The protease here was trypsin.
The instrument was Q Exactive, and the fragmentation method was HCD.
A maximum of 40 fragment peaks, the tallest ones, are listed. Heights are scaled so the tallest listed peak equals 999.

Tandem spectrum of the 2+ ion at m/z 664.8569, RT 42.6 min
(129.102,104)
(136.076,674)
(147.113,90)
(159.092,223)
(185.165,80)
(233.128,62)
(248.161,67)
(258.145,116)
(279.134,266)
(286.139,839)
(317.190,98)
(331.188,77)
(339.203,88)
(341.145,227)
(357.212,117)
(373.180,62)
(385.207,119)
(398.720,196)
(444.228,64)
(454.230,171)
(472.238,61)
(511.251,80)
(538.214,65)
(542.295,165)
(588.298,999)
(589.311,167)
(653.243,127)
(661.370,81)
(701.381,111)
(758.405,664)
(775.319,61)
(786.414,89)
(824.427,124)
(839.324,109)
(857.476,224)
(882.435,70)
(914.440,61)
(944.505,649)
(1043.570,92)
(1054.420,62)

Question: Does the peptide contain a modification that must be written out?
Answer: The answer is no.

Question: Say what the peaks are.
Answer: y1-H2O+ (129.102) | y1+ (147.113) | y2+ (248.161) | a3+ (258.145) | b3+ (286.139) | internal PGGE (341.145) | a4+ (357.212) | b4+ (385.207) | b5-H2O+ (454.230) | b5+ (472.238) | y6+ (588.298) | y7+ (701.381) | y8+ (758.405) | y9+ (857.476) | y10+ (944.505) | y11+ (1043.570)

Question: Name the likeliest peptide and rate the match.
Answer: GDLVSVGLPGGETK
Conf.: 99%